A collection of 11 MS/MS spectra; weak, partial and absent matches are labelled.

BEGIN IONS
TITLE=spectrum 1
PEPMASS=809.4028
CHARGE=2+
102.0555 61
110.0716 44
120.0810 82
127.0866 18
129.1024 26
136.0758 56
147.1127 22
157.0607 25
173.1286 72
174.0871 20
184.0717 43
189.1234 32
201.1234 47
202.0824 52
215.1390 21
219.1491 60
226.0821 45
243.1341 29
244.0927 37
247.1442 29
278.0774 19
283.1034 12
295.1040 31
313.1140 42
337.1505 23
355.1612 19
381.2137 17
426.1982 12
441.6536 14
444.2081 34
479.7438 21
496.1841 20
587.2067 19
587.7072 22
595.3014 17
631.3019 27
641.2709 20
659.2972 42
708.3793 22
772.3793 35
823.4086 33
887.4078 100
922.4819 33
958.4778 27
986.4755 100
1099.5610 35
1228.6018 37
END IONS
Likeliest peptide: VFM(+15.99)QHIDVLENSLG, probability 99%
Precursor error: +2.6 ppm
Share of listed intensity explained: 51%
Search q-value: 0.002
Interpreted peaks: 102.0555 is imm E, 110.0716 is imm H, 120.0810 is imm F, 189.1234 is y2, 219.1491 is a2, 247.1442 is b2, 444.2081 is b7++, 595.3014 is b5-CH4SO, 631.3019 is a5, 659.2972 is b5, 708.3793 is b6-CH4SO, 772.3793 is b6, 823.4086 is b7-CH4SO, 887.4078 is b7, 922.4819 is b8-CH4SO, 958.4778 is a8, 986.4755 is b8, 1099.5610 is b9, 1228.6018 is b10

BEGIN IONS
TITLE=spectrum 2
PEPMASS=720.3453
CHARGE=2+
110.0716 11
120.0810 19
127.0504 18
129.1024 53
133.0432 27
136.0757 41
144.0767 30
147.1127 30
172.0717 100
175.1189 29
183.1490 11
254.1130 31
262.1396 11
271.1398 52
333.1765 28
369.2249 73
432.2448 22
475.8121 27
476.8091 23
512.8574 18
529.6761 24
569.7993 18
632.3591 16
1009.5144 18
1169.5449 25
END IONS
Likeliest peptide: NGVC(+57.02)TEFSLVADK, probability 99%
Precursor error: -0.1 ppm
Share of listed intensity explained: 61%
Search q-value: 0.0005
Protein: Alpha-2u globulin (Obp3, Q63213)
Interpreted peaks: 120.0810 is imm F, 129.1024 is y1-H2O, 133.0432 is imm C(cam), 144.0767 is a2, 147.1127 is y1, 172.0717 is b2, 254.1130 is b3-NH3, 262.1396 is y2, 271.1398 is b3, 333.1765 is y3, 432.2448 is y4, 632.3591 is y6, 1009.5144 is y9, 1169.5449 is y10

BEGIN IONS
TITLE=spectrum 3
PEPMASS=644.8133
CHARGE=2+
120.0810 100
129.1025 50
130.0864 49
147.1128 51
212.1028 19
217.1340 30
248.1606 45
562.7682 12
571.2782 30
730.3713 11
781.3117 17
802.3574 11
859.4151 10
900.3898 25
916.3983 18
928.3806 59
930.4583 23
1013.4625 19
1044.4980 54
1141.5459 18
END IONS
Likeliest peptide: FPNAEFAEITK plus a sodium ion in place of a proton (+21.982 Da), site not determined, probability 90%
Protein: Albumin (Alb, P02770)
Interpreted peaks: 120.0810 is imm F, 129.1025 is y1-H2O, 130.0864 is y1-NH3, 147.1128 is y1, 212.1028 is internal PN, 217.1340 is a2, 248.1606 is y2, 562.7682 is y10-NH3++, 571.2782 is y10++, 730.3713 is y6, 859.4151 is y7, 900.3898 is a8, 928.3806 is b8, 930.4583 is y8, 1044.4980 is y9, 1141.5459 is y10

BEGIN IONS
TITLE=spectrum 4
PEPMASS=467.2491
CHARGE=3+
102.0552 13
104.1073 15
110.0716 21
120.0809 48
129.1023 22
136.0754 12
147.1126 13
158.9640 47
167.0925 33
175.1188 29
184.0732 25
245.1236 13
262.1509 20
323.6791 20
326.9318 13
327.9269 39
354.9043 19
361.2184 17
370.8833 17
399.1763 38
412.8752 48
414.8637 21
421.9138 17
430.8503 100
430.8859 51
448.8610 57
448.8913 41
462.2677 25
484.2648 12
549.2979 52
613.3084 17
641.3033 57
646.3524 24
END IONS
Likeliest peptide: (+57.02)-FGHLEIPSTVSR, probability 45%; else FGH(+57.02)LEIPSTVSR, probability 25%; else other, probability 30%
The site of the modification is ambiguous.
Interpreted peaks for the first candidate: 102.0552 is imm E, 110.0716 is imm H, 120.0809 is imm F, 175.1188 is y1, 245.1236 is y2-NH3, 262.1509 is y2, 323.6791 is y6++, 361.2184 is y3, 399.1763 is b3, 462.2677 is y4, 549.2979 is y5, 613.3084 is b11++, 641.3033 is b5, 646.3524 is y6

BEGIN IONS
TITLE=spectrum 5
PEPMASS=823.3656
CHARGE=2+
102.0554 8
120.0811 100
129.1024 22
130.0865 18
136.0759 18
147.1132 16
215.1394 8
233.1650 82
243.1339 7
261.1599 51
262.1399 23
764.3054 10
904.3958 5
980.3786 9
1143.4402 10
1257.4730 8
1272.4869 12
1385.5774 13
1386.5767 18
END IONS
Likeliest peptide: LFLEYTDTSYEDK plus a sodium ion in place of a proton (+21.982 Da), site not determined, probability 90%
Interpreted peaks: 102.0554 is imm E, 120.0811 is imm F, 129.1024 is y1-H2O, 130.0865 is y1-NH3, 136.0759 is imm Y, 147.1132 is y1, 215.1394 is internal LE-CO, 233.1650 is a2, 243.1339 is internal LE, 261.1599 is b2, 262.1399 is y2, 764.3054 is y6, 980.3786 is y8, 1143.4402 is y9, 1272.4869 is y10, 1385.5774 is y11, 1386.5767 is y11 isotope

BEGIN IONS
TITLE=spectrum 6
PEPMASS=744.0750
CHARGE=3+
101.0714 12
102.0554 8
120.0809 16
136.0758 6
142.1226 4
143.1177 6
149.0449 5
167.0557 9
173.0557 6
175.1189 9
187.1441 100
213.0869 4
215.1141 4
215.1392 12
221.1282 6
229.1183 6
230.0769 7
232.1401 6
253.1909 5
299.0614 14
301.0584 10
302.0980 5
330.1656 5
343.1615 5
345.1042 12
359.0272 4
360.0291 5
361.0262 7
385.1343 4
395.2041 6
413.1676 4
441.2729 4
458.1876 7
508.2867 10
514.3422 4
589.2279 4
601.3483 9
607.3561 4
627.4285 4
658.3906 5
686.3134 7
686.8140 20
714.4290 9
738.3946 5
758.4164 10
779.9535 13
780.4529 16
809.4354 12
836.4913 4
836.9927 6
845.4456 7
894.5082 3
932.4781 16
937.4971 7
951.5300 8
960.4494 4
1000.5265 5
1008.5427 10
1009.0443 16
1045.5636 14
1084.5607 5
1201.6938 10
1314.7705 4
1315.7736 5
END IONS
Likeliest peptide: Q(+0.98)GGLLASGETFLVLELSPRNK, probability 30%; else other, probability 70%
Interpreted peaks: 102.0554 is a1, 120.0809 is imm F, 601.3483 is y5, 658.3906 is y11++, 714.4290 is y6, 738.3946 is prec-NH3+++, 845.4456 is y15++, 1315.7736 is y11

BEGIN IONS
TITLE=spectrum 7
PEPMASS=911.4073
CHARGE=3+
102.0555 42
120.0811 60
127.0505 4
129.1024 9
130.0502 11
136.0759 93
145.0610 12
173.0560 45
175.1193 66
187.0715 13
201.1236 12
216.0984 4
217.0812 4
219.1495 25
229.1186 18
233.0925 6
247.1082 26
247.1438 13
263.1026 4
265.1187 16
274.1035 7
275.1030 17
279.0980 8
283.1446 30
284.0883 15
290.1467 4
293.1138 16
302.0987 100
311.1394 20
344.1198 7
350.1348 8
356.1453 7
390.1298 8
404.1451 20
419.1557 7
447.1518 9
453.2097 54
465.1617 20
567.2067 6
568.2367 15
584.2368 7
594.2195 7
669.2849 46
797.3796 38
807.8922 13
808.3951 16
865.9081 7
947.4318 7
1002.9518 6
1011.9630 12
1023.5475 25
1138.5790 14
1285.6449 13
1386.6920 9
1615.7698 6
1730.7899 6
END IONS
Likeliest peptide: DGEYFVEYDGGNTFN(+0.98)ILKTDYDR, probability 99%
Precursor error: +2.7 ppm
Share of listed intensity explained: 86%
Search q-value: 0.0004
Interpreted peaks: 102.0555 is imm E, 120.0811 is imm F, 136.0759 is imm Y, 145.0610 is a2, 173.0560 is b2, 175.1193 is y1, 187.0715 is internal GE, 201.1236 is internal VE-CO, 216.0984 is internal NT, 217.0812 is internal TD, 219.1495 is internal FV-CO, 229.1186 is internal VE, 247.1438 is internal FV, 263.1026 is internal FN(+0.98), 265.1187 is internal EY-CO, 274.1035 is a3, 275.1030 is internal EY-H2O, 279.0980 is internal YD, 283.1446 is internal YF-CO, 284.0883 is b3-H2O, 290.1467 is y2, 293.1138 is internal EY, 302.0987 is b3, 311.1394 is internal YF, 344.1198 is internal DGGN, 350.1348 is internal GEY, 447.1518 is b4-H2O, 453.2097 is y3, 465.1617 is b4, 568.2367 is y4, 594.2195 is b5-H2O, 669.2849 is y5, 797.3796 is y6, 807.8922 is y14++, 808.3951 is y14++ isotope, 1002.9518 is y17-NH3++, 1023.5475 is y8, 1138.5790 is y9, 1285.6449 is y10, 1386.6920 is y11

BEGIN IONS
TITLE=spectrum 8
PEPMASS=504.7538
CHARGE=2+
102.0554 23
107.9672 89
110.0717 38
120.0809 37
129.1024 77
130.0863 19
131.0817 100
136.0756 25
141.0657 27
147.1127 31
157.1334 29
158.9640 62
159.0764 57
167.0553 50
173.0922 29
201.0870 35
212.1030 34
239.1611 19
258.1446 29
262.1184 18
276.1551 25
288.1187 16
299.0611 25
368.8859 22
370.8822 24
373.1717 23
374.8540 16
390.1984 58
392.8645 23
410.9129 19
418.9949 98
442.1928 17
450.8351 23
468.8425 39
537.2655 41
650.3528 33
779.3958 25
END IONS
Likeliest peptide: ASAELFNQ(+0.98)K, probability 98%
Precursor error: +0.7 ppm
Share of listed intensity explained: 48%
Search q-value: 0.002
Protein: Hydroxymethylglutaryl-CoA synthase, cytoplasmic (Hmgcs1, P17425)
Interpreted peaks: 102.0554 is imm E, 120.0809 is imm F, 129.1024 is y1-H2O, 130.0863 is y1-NH3, 131.0817 is a2, 141.0657 is b2-H2O, 147.1127 is y1, 159.0764 is b2, 212.1030 is b3-H2O, 258.1446 is y2-H2O, 276.1551 is y2, 288.1187 is internal SAE, 373.1717 is y3-NH3, 390.1984 is y3, 537.2655 is y4, 650.3528 is y5, 779.3958 is y6

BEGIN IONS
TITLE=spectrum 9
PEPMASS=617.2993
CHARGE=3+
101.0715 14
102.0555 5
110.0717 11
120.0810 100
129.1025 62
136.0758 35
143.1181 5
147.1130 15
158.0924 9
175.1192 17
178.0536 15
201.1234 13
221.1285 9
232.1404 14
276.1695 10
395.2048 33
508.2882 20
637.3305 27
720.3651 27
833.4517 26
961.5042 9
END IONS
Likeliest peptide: FKDGETFQLM(+15.99)ELYGR, probability 90%
Precursor error: +2.4 ppm
Share of listed intensity explained: 73%
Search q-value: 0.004
Interpreted peaks: 101.0715 is imm Q, 102.0555 is imm E, 120.0810 is imm F, 136.0758 is imm Y, 158.0924 is y1-NH3, 175.1192 is y1, 232.1404 is y2, 276.1695 is b2, 395.2048 is y3, 508.2882 is y4, 637.3305 is y5, 720.3651 is y6-CH4SO, 833.4517 is y7-CH4SO, 961.5042 is y8-CH4SO

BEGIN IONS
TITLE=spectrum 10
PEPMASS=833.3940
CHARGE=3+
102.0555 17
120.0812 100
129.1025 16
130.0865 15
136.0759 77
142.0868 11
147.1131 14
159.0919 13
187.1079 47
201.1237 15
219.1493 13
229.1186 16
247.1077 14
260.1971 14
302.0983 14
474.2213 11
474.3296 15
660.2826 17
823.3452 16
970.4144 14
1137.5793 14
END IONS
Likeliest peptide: TAK(+58.01)DGEYFVEYDGENTFTILK, probability 35%; else other, probability 65%
Interpreted peaks: 102.0555 is imm E, 120.0812 is imm F, 129.1025 is y1-H2O, 130.0865 is y1-NH3, 136.0759 is imm Y, 147.1131 is y1, 201.1237 is internal VE-CO, 229.1186 is internal VE, 260.1971 is y2, 302.0983 is internal DGE, 474.2213 is b4, 474.3296 is y4, 660.2826 is b6, 823.3452 is b7, 970.4144 is b8, 1137.5793 is y10

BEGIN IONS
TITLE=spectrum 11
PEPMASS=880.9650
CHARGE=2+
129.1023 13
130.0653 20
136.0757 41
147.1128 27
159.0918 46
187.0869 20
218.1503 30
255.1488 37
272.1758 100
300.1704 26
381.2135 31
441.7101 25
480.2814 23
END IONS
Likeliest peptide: WITNGPDADVLVVYAK, probability 90%
Precursor error: +0.5 ppm
Share of listed intensity explained: 77%
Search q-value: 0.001
Protein: Isovaleryl-CoA dehydrogenase, mitochondrial (Ivd, P12007)
Interpreted peaks: 129.1023 is y1-H2O, 136.0757 is imm Y, 147.1128 is y1, 159.0918 is imm W, 218.1503 is y2, 272.1758 is a2, 300.1704 is b2, 381.2135 is y3, 480.2814 is y4

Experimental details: Material from Rattus norvegicus was analysed. Proteolysis: trypsin.